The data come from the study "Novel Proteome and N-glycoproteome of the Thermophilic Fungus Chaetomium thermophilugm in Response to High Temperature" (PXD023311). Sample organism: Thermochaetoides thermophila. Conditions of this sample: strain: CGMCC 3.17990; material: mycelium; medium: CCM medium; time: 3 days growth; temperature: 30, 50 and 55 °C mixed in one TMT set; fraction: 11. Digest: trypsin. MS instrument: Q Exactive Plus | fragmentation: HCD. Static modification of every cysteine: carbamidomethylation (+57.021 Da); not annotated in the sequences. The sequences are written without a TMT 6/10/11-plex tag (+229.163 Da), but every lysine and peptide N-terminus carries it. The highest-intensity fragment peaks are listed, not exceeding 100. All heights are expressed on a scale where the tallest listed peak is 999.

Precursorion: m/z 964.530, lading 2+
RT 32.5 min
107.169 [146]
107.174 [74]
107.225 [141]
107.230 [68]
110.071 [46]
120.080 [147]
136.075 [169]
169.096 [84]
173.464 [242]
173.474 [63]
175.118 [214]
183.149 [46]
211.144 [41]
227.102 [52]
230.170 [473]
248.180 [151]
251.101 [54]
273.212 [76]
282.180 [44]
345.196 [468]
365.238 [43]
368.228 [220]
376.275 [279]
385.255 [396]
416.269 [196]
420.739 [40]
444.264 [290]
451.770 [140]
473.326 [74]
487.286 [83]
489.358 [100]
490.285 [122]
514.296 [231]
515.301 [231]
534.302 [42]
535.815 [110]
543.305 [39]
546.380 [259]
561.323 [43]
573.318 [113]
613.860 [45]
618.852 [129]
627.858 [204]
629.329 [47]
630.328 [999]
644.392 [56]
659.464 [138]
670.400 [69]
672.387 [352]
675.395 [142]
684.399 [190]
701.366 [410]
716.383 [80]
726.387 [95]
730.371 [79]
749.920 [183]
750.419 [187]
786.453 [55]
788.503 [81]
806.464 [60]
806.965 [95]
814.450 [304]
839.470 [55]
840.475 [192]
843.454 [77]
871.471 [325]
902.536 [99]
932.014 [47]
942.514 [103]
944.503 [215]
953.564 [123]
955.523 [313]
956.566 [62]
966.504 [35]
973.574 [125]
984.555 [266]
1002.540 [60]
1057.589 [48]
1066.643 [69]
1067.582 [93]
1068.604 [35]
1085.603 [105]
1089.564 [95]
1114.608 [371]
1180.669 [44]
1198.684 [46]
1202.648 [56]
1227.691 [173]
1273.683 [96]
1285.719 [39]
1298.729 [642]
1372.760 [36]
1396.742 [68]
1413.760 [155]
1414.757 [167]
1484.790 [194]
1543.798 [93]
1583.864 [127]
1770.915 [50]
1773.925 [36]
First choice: DVADALGITLSEEPLR
Confidence in the match: 99%
Competing matches: none close
Chemical formula: C81[13C]4H143N20[15N]O29
Theoretical neutral mass: 1927.0465 Da
Matched intensity: 56%
Cleavages seen: 14 of 15
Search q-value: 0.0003
Organism: Chaetomium thermophilum
Neutral mass: 1927.045 Da
Matched peaks: 175.118 y1, 385.255 y3, 514.296 y4, 730.371 y6, 843.454 y7, 944.503 y8, 1057.589 y9, 1114.608 y10, 1227.691 y11, 1298.729 y12, 1413.760 y13, 1484.790 y14, 1583.864 y15, 345.196 b1, 444.264 b2, 515.301 b3, 630.328 b4, 701.366 b5, 814.450 b6, 871.471 b7, 984.555 b8, 1085.603 b9, 1198.684 b10, 1285.719 b11, 1414.757 b12, 1543.798 b13, 368.228 y3-NH3, 1067.582 b9-H2O, 1180.669 b10-H2O, 1396.742 b12-H2O, 416.269 a2, 786.453 a6, 955.523 prec-H2O++, 183.149 internal PL-CO, 211.144 internal PL, 227.102 internal EP, 230.170 cleaved tag